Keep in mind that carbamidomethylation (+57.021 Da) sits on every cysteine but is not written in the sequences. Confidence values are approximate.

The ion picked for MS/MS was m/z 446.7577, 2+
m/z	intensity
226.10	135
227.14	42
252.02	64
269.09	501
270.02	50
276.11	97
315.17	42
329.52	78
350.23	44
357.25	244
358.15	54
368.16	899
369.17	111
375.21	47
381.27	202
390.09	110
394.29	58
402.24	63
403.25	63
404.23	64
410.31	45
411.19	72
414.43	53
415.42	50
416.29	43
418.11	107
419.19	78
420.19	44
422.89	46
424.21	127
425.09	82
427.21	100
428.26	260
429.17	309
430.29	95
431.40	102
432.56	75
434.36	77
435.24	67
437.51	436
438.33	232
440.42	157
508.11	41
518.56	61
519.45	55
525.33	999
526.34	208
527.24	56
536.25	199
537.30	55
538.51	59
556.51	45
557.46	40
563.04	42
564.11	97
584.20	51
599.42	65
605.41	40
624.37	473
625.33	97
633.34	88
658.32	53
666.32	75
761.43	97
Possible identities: {"MHVPAPKL": "99%"}
Modified residues: none
Chemical formula: C41H69N11O9S
Monoisotopic mass: 891.5000 Da
Precursor error: +0.9 ppm
Matched intensity: 58%
Bond coverage: 5 of 7
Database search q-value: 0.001
Specificity: one end was not made by the enzyme
Interpreted peaks:
ion	m/z
b2	269.09
b3-H2O	350.23
y3	357.25
y3 isotope	358.15
b3	368.16
b3 isotope	369.17
y7^2 or b7^2	381.27
y4-H2O	410.31
y4	428.26
p-H2O^2	437.51
y5	525.33
y5 isotope	526.34
b5	536.25
b5 isotope	537.30
y6	624.37
y6 isotope	625.33
b6	633.34
y7 or b7	761.43

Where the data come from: Recorded for this sample: run type: standard; material: synthetic tryptic peptide pool. MS/MS on Orbitrap Fusion ETD, fragmentation by CID. The fragment scans are low resolution (about ±0.5 m/z). Material: synthetic peptides.